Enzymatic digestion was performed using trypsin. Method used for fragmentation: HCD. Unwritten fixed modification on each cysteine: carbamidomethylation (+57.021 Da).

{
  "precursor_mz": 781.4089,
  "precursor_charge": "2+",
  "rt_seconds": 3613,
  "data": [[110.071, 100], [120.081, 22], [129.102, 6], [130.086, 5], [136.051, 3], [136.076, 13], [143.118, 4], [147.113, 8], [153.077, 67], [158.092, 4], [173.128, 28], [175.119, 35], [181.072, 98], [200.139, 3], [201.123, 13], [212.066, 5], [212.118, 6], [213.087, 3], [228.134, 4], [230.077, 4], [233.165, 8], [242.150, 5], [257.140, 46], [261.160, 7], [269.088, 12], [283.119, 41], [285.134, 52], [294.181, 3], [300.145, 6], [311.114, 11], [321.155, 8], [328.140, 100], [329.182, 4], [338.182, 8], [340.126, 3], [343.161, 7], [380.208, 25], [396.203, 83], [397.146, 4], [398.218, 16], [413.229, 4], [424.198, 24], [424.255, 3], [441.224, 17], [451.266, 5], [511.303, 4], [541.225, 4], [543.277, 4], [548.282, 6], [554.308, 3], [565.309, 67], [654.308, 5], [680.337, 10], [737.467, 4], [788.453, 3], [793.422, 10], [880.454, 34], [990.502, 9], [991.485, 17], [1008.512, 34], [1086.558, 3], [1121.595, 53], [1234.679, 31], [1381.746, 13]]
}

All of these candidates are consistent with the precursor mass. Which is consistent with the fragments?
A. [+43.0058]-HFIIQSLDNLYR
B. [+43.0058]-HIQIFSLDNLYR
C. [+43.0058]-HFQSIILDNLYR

Selected: A, [+43.0058]-HFIIQSLDNLYR. b and y ions with a match: 15 for A, 9 for B and 10 for C.

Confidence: almost certain, 99%
Peak labels:
110.071	Imm-H
120.081	Imm-F
136.076	Imm-Y
153.077	a1
158.092	y1-NH3
173.128	internal-SL-CO
175.119	y1
181.072	b1
200.139	internal-NL-CO
201.123	internal-SL
228.134	internal-NL
230.077	internal-DN
233.165	internal-FI-CO
242.150	internal-IQ
261.160	internal-FI
300.145	a2
321.155	y2-NH3
328.140	b2
329.182	internal-IQS
338.182	y2
343.161	internal-LDN
413.229	a3
441.224	b3
451.266	y3
548.282	y4-NH3
554.308	b4
565.309	y4
680.337	y5
793.422	y6
880.454	y7
990.502	y8-H2O
991.485	y8-NH3
1008.512	y8
1121.595	y9
1234.679	y10
1381.746	y11